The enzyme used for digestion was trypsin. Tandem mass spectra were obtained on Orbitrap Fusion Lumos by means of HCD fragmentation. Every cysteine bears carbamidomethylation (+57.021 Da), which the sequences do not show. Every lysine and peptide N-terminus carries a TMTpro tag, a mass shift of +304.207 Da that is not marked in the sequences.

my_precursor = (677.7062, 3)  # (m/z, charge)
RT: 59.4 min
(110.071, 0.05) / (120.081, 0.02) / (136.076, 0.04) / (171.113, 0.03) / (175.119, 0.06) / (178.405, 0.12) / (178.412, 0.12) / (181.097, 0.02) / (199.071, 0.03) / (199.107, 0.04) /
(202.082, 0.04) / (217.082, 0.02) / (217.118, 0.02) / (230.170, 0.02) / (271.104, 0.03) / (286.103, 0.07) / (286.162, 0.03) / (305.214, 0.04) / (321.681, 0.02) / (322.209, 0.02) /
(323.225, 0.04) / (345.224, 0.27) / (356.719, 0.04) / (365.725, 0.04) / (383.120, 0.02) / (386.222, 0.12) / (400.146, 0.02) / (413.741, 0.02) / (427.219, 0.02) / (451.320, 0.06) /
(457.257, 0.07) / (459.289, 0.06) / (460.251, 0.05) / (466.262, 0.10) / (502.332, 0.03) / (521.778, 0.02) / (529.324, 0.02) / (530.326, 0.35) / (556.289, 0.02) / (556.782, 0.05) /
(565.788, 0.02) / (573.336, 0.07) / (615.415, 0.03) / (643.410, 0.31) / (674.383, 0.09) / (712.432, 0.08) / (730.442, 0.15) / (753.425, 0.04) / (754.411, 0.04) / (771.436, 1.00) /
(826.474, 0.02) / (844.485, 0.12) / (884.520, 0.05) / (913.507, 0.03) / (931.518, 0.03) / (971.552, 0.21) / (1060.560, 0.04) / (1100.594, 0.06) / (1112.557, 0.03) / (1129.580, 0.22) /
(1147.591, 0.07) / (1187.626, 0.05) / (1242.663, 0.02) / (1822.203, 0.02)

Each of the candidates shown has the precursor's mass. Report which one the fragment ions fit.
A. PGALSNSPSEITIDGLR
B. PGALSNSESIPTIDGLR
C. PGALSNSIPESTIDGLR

Candidate B, PGALSNSESIPTIDGLR. Ion types: b and y; matched: 13 for A, 19 for B and 13 for C.

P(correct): 0.99
Fragment assignments: internal-GL at 171.113; y1 at 175.119; internal-PT-H2O at 181.097; internal-SE-H2O at 199.071; internal-PT at 199.107; internal-SN at 202.082; internal-SE at 217.082; tag ion at 305.214; y3 at 345.224; y7++ at 386.222; internal-ESIP at 427.219; b2 at 459.289; y4 at 460.251; a3 at 502.332; b3 at 530.326; y5 at 573.336; a4 at 615.415; b4 at 643.410; y6 at 674.383; b5-H2O at 712.432; b5 at 730.442; y7-H2O at 753.425; y7-NH3 at 754.411; y7 at 771.436; b6-H2O at 826.474; b6 at 844.485; y8 at 884.520; b7-H2O at 913.507; b7 at 931.518; y9 at 971.552; b8 at 1060.560; y10 at 1100.594; b9-H2O at 1129.580; b9 at 1147.591; y11 at 1187.626; b10-H2O at 1242.663